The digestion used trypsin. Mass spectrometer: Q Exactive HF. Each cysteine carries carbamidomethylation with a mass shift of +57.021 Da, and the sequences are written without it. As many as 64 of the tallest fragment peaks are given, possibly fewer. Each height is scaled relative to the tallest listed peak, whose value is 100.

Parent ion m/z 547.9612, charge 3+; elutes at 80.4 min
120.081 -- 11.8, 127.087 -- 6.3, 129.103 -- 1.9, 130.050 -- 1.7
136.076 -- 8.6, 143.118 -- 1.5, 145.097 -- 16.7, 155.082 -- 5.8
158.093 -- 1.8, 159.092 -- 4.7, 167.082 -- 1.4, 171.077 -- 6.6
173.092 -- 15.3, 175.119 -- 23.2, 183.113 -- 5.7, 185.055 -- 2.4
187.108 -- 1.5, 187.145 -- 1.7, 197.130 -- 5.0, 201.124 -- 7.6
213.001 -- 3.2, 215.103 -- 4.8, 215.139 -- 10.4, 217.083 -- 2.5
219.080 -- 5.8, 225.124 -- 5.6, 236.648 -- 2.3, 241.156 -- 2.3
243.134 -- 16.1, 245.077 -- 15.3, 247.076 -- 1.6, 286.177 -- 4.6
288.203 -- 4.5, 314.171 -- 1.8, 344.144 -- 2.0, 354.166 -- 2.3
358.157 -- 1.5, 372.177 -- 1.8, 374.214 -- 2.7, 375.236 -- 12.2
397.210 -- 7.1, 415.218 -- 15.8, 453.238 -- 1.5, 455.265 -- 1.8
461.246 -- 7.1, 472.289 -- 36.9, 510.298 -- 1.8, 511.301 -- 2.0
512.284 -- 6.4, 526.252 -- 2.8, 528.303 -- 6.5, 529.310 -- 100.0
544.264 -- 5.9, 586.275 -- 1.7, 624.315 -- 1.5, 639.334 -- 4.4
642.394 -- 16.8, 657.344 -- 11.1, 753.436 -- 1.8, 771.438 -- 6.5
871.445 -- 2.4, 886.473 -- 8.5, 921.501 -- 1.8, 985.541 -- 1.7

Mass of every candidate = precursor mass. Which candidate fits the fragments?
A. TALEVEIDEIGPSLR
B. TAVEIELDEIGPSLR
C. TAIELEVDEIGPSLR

(C)
b and y ions with a match: 13 for A, 11 for B and 16 for C.

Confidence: 0.99
Matched peaks:
529.310,y5
472.289,y4
175.119,y1
642.394,y6
145.097,a2
243.134,internal IE
415.218,b4
245.077,internal DE
173.092,b2
375.236,y3
657.344,b6
215.139,internal IE-28
886.473,y8
201.124,internal SL
397.210,b4-18
528.303,b5
771.438,y7
512.284,y5-17
155.082,b2-18
183.113,internal SL-18
225.124,internal IE-18
215.103,internal VD
286.177,b3
288.203,y2
639.334,b6-18
217.083,internal DE-28
871.445,b8
354.166,internal ELE-18
236.648,y4^2
344.144,internal EVD
511.301,y5-18
158.093,y1-17
372.177,internal ELE
314.171,internal AIE
455.265,y4-17
510.298,b5-18
985.541,y9
187.108,internal VD-28